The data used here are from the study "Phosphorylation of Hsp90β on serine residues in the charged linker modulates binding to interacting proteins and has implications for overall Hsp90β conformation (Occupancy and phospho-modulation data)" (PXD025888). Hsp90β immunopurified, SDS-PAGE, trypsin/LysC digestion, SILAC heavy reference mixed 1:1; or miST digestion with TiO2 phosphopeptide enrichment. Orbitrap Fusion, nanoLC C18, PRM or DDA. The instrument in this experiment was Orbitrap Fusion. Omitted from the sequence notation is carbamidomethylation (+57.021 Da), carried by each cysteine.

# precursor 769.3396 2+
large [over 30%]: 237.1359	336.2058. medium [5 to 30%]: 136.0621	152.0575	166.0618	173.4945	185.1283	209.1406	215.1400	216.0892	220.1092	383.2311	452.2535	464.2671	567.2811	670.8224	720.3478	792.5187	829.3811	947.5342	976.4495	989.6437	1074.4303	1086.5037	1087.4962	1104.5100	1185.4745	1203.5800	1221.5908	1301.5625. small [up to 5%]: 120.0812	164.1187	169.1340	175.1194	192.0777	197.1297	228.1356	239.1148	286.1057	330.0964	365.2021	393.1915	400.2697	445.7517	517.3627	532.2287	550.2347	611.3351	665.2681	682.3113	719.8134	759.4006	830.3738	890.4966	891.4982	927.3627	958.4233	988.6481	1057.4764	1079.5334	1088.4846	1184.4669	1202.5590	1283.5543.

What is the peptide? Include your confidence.
VHVQFFDDS[Phospho]PTR[Label:13C(6)15N(4)]
Estimated confidence: near certain, 99%

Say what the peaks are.
120.0812,imm. F
185.1283,y1
209.1406,a2
228.1356,internal-VQ
237.1359,b2
336.2058,b3
365.2021,internal-HVQ
383.2311,y3
452.2535,y4-98
464.2671,b4
532.2287,y4-18
550.2347,y4
567.2811,y5-98
611.3351,b5
665.2681,y5
670.8224,y11-98^2
682.3113,y6-98
719.8134,y11^2
720.3478,prec-98^2
829.3811,y7-98
830.3738,y7-98 iso1
927.3627,y7
976.4495,y8-98
1057.4764,b9-98
1074.4303,y8
1104.5100,y9-98
1184.4669,y9-18
1185.4745,y9-17
1203.5800,y10-98
1283.5543,y10-18
1301.5625,y10